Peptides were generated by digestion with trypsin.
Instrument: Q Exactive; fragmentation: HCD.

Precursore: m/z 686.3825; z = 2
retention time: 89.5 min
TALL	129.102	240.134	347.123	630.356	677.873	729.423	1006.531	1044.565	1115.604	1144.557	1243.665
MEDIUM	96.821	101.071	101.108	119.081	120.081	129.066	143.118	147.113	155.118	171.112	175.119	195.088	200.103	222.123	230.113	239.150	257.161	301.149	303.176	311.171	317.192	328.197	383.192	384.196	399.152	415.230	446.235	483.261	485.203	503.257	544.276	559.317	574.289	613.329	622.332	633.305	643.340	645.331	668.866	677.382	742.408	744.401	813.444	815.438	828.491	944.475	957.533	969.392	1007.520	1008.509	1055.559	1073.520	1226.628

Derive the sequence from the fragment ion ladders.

The precursor's neutral mass is 1370.750 Da, given m/z 686.3825 and charge 2+.

y series, C-terminal end first, starting from the mass of water plus a proton (19.018):
y1 175.119: +156.101 = R
y3 317.192: +142.073 = a gap consistent with A + A
y4 446.235: +129.043 = E
y5 559.317: +113.082 = L/I
y6 630.356: +71.039 = A
y7 729.423: +99.067 = V
y8 828.491: +99.068 = V
y9 957.533: +129.042 = E
y10 1044.565: +87.032 = S
y11 1115.604: +71.039 = A
y12 1243.665: +128.061 = Q
Mass difference, last y ion to MH+: 128.09 = K

For the b series, read from the N-terminus and start from a proton (1.007):
b2 257.161: +256.154 = a gap that may be K + Q (this step gives no order)
b3 328.197: +71.036 = A
b4 415.230: +87.033 = S
b5 544.276: +129.046 = E
b6 643.340: +99.064 = V
b7 742.408: +99.068 = V
b8 813.444: +71.036 = A

So far the sequence reads KQASEVVALE[142.073]R, with masses in place of the unread parts. Read L as L or I.

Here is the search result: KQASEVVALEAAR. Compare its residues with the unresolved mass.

The gap of 142.073 is AA, calculated 142.074.
Whole peptide: calculated 1370.752 Da, measured 1370.750.

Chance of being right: 99%
Peak annotations:
* 175.119 = y1
* 317.192 = y3
* 446.235 = y4
* 559.317 = y5
* 630.356 = y6
* 729.423 = y7
* 828.491 = y8
* 957.533 = y9
* 1044.565 = y10
* 1115.604 = y11
* 1243.665 = y12
* 622.332 = y12²⁺
* 257.161 = b2
* 328.197 = b3
* 415.230 = b4
* 544.276 = b5
* 643.340 = b6
* 742.408 = b7
* 813.444 = b8
* 613.329 = y6-NH3
* 1226.628 = y12-NH3
* 239.150 = b2-H2O
* 240.134 = b2-NH3
* 311.171 = b3-NH3
* 101.108 = a1
* 677.382 = precursor-H2O²⁺
* 677.873 = precursor-NH3²⁺
* 143.118 = int. VA-CO
* 171.112 = int. VA
* 200.103 = int. QA
* 101.071 = imm Q